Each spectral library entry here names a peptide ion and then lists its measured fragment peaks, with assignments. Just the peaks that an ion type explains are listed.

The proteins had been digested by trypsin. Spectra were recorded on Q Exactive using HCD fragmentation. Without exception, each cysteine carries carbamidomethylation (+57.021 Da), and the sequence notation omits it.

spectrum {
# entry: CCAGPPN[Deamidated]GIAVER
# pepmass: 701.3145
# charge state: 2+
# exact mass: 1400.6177
133.043 / 30% (a(1))
158.092 / 6% (y(1)-NH3)
175.118 / 16% (y(1))
289.095 / 6% (internal CAG)
293.071 / 13% (a(2))
304.160 / 14% (y(2))
310.138 / 5% (internal PPN[Deamidated])
321.067 / 70% (b(2))
392.104 / 64% (b(3))
403.229 / 6% (y(3))
421.131 / 6% (a(4))
428.730 / 7% (y(8)++)
431.114 / 5% (b(4)-H2O)
449.125 / 38% (b(4))
474.263 / 11% (y(4))
477.254 / 88% (y(9)++)
505.762 / 5% (y(10)++)
546.176 / 5% (b(5))
621.295 / 6% (y(12)++)
644.370 / 48% (y(6))
692.304 / 17% (parent-H2O++)
759.395 / 68% (y(7))
856.447 / 41% (y(8))
935.486 / 10% (y(9)-H2O)
953.500 / 54% (y(9))
1010.522 / 100% (y(10))
1081.559 / 73% (y(11))
}
Posterior probability: 99%

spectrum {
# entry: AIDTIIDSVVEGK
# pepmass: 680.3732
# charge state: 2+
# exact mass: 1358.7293
102.055 / 17% (imm(E))
129.102 / 14% (y(1)-H2O)
147.112 / 9% (y(1))
157.133 / 98% (a(2))
185.128 / 51% (b(2))
189.086 / 7% (internal DT-CO)
197.128 / 17% (internal TI-H2O)
199.180 / 37% (internal II-CO)
201.122 / 10% (internal ID-CO)
204.133 / 18% (y(2))
215.138 / 13% (internal TI)
217.081 / 16% (internal DT)
227.174 / 10% (internal II)
229.117 / 9% (internal ID)
300.154 / 22% (b(3))
312.154 / 16% (internal IDT-H2O)
315.166 / 11% (y(3)-H2O)
330.164 / 11% (internal IDT)
333.175 / 18% (y(3))
383.191 / 37% (b(4)-H2O)
401.201 / 44% (b(4))
432.243 / 18% (y(4))
486.290 / 9% (a(5))
496.276 / 23% (b(5)-H2O)
514.287 / 15% (b(5))
618.344 / 18% (y(6))
733.368 / 39% (y(7))
846.452 / 100% (y(8))
959.535 / 25% (y(9))
1009.549 / 9% (b(10)-H2O)
1060.582 / 19% (y(10))
1157.594 / 8% (y(11)-H2O)
1175.607 / 44% (y(11))
}
Posterior probability: 99%

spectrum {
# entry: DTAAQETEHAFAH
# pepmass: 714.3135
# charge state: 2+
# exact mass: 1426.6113
102.055 / 48% (imm(E))
110.071 / 43% (imm(H))
120.081 / 50% (imm(F))
156.076 / 100% (y(1))
199.071 / 53% (b(2)-H2O)
217.081 / 35% (b(2))
270.107 / 81% (b(3)-H2O)
288.118 / 70% (b(3))
359.156 / 36% (b(4))
374.183 / 57% (y(3))
570.756 / 37% (y(10)++)
582.277 / 30% (y(5))
606.273 / 32% (y(11)++)
705.311 / 28% (parent-H2O++)
705.807 / 28% (parent-H2O++ M+1)
812.366 / 42% (y(7))
941.406 / 45% (y(8))
1052.437 / 34% (y(9)-NH3)
1069.461 / 30% (y(9))
}
Posterior probability: 99%